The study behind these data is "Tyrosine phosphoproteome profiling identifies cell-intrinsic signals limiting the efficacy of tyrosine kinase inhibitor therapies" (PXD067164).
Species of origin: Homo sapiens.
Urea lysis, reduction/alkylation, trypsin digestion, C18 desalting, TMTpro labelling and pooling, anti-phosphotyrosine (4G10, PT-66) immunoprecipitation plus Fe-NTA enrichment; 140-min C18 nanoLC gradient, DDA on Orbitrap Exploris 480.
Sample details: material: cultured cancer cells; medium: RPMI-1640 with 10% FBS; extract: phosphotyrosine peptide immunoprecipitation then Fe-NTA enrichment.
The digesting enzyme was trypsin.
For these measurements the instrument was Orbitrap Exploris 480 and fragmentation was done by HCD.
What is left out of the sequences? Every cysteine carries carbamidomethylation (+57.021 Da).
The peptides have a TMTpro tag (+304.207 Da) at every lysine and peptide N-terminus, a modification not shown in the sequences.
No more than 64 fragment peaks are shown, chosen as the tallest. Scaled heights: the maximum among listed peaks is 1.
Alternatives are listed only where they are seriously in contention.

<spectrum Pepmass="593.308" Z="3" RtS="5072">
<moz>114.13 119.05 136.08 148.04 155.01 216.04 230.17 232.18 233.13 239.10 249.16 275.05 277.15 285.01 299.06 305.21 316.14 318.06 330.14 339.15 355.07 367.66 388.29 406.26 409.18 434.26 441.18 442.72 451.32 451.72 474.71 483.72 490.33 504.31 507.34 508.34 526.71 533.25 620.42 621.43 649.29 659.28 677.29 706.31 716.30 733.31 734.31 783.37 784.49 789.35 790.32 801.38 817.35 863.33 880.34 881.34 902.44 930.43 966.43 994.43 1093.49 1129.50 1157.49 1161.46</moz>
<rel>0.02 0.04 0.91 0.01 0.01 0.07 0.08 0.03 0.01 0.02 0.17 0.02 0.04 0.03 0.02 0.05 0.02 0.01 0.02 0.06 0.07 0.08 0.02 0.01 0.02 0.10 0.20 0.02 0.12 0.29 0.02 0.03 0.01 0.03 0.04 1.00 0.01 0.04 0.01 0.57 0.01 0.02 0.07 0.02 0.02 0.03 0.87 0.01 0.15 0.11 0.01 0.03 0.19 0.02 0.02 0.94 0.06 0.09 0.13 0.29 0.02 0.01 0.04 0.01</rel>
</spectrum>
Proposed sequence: EY[+79.9663]GM[+15.9949]IYLGK
Chance of being right: 0.99
Modifications: phosphorylation on Y2 and oxidation on M4 | Formula: C66[13C]14H127N12[15N]4O24PS | Calculated mass: 1776.9019 Da | Share of listed intensity explained: 79% | Cleavages seen: 8 of 8 | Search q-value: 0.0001 | Source protein: Staphylococcal nuclease domain-containing protein 1 (SND1, Q7KZF4) | Position in protein: 108-116 | Taxon: Homo sapiens | Observed mass: 1776.902 Da | Order not shown by the fragments: none
Assigned peaks: {"508.34": "y2", "881.34": "b4", "136.08": "Y immonium", "734.31": "b3", "621.43": "y3", "994.43": "b5", "817.35": "b4-64", "249.16": "IY-28 internal", "784.49": "y4", "966.43": "a5", "451.32": "y1", "434.26": "b1", "930.43": "b5-64", "677.29": "b2", "216.04": "Y(ph) immonium", "305.21": "whole tag", "1157.49": "b6", "277.15": "IY internal", "659.28": "b2-18", "716.30": "b3-18", "1093.49": "b6-64", "706.31": "a3", "863.33": "b4-18", "406.26": "a1", "1129.50": "a6", "490.33": "y2-18", "649.29": "a2"}